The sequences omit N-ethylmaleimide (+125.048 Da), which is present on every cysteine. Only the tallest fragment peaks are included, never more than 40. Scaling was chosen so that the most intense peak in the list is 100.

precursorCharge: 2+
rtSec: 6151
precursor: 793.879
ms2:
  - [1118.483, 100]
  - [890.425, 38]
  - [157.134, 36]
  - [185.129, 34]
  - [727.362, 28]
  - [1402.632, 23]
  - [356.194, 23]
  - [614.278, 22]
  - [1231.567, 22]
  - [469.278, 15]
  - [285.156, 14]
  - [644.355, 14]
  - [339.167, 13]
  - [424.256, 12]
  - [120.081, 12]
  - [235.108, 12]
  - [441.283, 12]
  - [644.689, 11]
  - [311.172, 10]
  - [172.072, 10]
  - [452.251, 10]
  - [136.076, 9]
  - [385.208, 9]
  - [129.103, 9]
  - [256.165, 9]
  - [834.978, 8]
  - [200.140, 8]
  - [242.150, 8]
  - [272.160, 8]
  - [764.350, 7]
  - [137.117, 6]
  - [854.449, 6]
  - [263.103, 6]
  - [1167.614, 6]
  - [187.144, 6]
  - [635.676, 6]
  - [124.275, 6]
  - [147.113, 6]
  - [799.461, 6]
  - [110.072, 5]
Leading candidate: ALGNICYLNDEAR(+10)
P(correct): 0.99
Competing matches: none
Formula: C61[13C]6H105N15[15N]4O23S
Calculated monoisotopic mass: 1585.7434 Da
Intensity explained: 72%
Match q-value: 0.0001
Source protein: GTPase-GDP dissociation stimulator vimar (vimar, A1Z6S7)
Organism: Drosophila melanogaster
Precursor neutral mass: 1585.743 Da
Annotation: y2 at 256.165, y3 at 385.208, y5 at 614.278, y6 at 727.362, y7 at 890.425, y8 at 1118.483, y9 at 1231.567, b2 at 185.129, b3 at 242.150, b4 at 356.194, b5 at 469.278, b12 at 1402.632, b4-17 at 339.167, b5-17 at 452.251, a2 at 157.134, a5 at 441.283, internal-GN at 172.072, internal-LGN at 285.156, Y immonium at 136.076

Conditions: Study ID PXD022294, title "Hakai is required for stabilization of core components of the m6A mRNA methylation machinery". The sample material stems from Drosophila melanogaster. Experimental condition: strain: S2R+; material: cells; silac mix: Hakai knockdown (heavy) vs lacZ control knockdown (light), forward. The digest was prepared with trypsin. Fragment spectra were generated by HCD and measured on Q Exactive Plus.